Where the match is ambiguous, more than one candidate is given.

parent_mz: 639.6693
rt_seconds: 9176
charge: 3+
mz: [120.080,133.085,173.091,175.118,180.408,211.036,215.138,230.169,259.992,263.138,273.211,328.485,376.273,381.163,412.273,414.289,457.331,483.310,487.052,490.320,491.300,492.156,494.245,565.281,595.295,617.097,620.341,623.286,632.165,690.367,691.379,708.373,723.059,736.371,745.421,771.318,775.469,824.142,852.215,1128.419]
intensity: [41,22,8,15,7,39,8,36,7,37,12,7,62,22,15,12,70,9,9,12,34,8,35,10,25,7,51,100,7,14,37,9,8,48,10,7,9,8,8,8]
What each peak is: [(376.27, "y1 +K[TMT6plex]"), (491.30, "y2 +D"), (620.34, "y3 +E"), (691.38, "y4 +A"), (381.16, "b1 +[TMT6plex]-C[Trioxidation]"), (494.25, "b2 +L"), (623.29, "b3 +E"), (736.37, "b4 +L"), (595.30, "a3"), (708.37, "a4"), (120.08, "immonium F"), (230.17, "cleaved tag")]
Top hit: [TMT6plex]-C[Trioxidation]LELFTELAEDK[TMT6plex]
Posterior probability: 0.90
Chemical formula: C78[13C]8H139N15[15N]2O29S; From protein: Heat shock protein HSP 90-alpha (HSP90AA1, P07900); Location: 420-431; Measured neutral mass: 1915.986 Da

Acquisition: Sample origin: Homo sapiens. The sample: material: cells; medium: IMDM with GlutaMAX and 10% fetal bovine serum; extract: pSer/pThr phosphopeptides (Ti4+-IMAC). Digestion enzyme: trypsin. Tandem mass spectra were obtained on Q Exactive Plus by means of HCD fragmentation.